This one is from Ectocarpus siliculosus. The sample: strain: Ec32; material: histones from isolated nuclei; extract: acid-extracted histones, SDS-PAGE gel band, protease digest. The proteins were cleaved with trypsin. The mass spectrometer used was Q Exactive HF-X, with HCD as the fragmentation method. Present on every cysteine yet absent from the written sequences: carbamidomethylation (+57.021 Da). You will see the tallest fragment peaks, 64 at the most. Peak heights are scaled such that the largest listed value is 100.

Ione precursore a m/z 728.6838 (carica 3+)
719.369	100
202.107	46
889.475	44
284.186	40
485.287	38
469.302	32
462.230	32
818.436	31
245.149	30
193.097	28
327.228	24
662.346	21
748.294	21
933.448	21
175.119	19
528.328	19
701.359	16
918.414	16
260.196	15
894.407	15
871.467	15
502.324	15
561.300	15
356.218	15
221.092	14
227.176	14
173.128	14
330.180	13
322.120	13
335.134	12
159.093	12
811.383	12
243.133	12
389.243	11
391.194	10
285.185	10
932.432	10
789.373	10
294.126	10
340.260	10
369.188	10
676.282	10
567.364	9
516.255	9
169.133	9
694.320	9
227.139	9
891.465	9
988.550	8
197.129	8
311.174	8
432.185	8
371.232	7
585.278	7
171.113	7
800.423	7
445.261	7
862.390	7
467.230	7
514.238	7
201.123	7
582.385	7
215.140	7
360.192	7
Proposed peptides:
1. GYNPVYWNDSVAVGTVASER: 99%
Modifications: none
Molecular formula: C97H142N26O32
Monoisotopic mass: 2183.0283 Da
Explained intensity: 45%
Bonds covered: 13 of 19
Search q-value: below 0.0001
Measured neutral mass: 2183.030 Da
Order taken from the database: G1-Y2, V5-Y6, W7-S10, S18-E19
Fragment assignments:
| m/z | ion |
|---|---|
| 159.093 | W immonium |
| 169.133 | internal PV-CO |
| 171.113 | internal VA |
| 173.128 | internal TV-CO |
| 175.119 | y1 |
| 193.097 | a2 |
| 197.129 | internal PV |
| 201.123 | internal TV |
| 221.092 | b2 |
| 311.174 | internal NPV |
| 335.134 | b3 |
| 360.192 | y7++ |
| 391.194 | y3 |
| 432.185 | b4 |
| 462.230 | y4 |
| 561.300 | y5 |
| 662.346 | y6 |
| 694.320 | b6 |
| 701.359 | y7-H2O |
| 719.369 | y7 |
| 800.423 | y8-H2O |
| 818.436 | y8 |
| 862.390 | b7-H2O |
| 871.467 | y9-H2O |
| 889.475 | y9 |
| 988.550 | y10 |